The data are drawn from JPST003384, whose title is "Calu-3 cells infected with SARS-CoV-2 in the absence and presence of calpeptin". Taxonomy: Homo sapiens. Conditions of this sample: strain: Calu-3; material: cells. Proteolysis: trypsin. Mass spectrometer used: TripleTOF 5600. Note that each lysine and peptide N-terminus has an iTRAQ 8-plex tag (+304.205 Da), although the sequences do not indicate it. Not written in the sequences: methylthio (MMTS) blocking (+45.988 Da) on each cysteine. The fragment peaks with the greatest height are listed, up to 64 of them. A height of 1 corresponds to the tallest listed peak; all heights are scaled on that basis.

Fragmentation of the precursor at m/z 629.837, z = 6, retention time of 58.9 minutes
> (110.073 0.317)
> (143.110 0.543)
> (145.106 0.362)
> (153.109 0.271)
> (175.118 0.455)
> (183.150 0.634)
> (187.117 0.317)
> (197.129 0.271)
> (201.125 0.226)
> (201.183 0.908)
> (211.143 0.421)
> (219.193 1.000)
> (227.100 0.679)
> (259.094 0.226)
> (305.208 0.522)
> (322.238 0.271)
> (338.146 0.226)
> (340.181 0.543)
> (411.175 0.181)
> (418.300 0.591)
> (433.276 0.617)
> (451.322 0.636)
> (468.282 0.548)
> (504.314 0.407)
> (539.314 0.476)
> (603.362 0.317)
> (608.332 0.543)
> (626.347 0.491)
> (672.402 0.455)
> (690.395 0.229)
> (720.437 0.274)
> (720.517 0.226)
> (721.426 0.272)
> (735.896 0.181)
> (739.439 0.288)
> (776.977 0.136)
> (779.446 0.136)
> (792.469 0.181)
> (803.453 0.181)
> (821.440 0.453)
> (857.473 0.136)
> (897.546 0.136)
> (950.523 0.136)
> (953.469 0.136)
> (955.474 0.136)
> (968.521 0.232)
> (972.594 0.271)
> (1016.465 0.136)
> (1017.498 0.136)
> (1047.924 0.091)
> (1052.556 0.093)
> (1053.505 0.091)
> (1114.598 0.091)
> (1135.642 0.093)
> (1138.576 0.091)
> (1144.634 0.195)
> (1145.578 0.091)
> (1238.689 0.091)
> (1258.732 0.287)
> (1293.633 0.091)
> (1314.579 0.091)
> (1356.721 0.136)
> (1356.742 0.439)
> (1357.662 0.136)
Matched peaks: 468.28 [b1], 608.33 [b3-H2O], 626.35 [b3], 539.31 [b2], 175.12 [y1], 110.07 [imm H], 739.44 [b4], 721.43 [b4-H2O], 972.59 [y5], 720.52 [y3], 1144.63 [y7], 1016.47 [b6], 1356.72 [y9]
Top candidate: YASICQQNGIVPIVEPEILPDGDHDLKR
Chance of being right: 0.90
PTMs: only the fixed ones
Molecular formula: C152[13C]14H269N43[15N]2O50S2
Monoisotopic mass: 3772.9742 Da
Explained intensity: 22%
Backbone bonds with an ion: 10 of 27
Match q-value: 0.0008
Order not fixed by the main ion series: C5-Q6, Q7-L19, P20-D21, G22-D23, H24-D25, L26-K27